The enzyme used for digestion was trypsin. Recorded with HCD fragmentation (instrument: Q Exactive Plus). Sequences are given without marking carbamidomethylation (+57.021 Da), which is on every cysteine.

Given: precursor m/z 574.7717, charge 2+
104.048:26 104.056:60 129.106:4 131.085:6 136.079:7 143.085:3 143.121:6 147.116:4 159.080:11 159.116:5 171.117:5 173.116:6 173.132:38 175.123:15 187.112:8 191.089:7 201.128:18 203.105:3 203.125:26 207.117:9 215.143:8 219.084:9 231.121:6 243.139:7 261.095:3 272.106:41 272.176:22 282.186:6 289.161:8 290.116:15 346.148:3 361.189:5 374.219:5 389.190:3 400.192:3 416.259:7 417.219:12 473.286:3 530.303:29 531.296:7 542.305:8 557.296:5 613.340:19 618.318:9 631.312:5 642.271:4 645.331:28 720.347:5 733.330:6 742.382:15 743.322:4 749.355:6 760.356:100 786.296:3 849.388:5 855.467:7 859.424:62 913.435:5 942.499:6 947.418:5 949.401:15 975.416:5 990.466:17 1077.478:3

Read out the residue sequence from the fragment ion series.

Neutral precursor mass: 1147.529 Da, from m/z 574.7717 at charge 2+.

y series, reading in from the C-terminus, initial value water plus a proton (19.018):
y2 289.161: +270.143 = possibly N + R
y3 417.219: +128.058 = Q
y4 530.303: +113.084 = L/I
y5 645.331: +115.028 = D
y6 760.356: +115.025 = D
y7 859.424: +99.068 = V
y8 990.466: +131.042 = M
Delta mass, final y ion to intact peptide (MH+): 158.07 = possibly A + S, or G + T

Putting the steps together: {158.07}MVDDLQ{270.143}. This is not a full sequence. L stands for leucine or isoleucine, which have the same mass.

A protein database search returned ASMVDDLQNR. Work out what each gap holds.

158.07: AS, 158.069 by calculation
270.143: NR, 270.144 by calculation
Total: 1147.529 Da calculated, 1147.529 Da from the precursor.

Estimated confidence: confident, 99%
Annotated peaks: 289.161 is y(2); 417.219 is y(3); 530.303 is y(4); 645.331 is y(5); 760.356 is y(6); 859.424 is y(7); 990.466 is y(8); 290.116 is b(3); 400.192 is y(3)-NH3; 272.106 is b(3)-H2O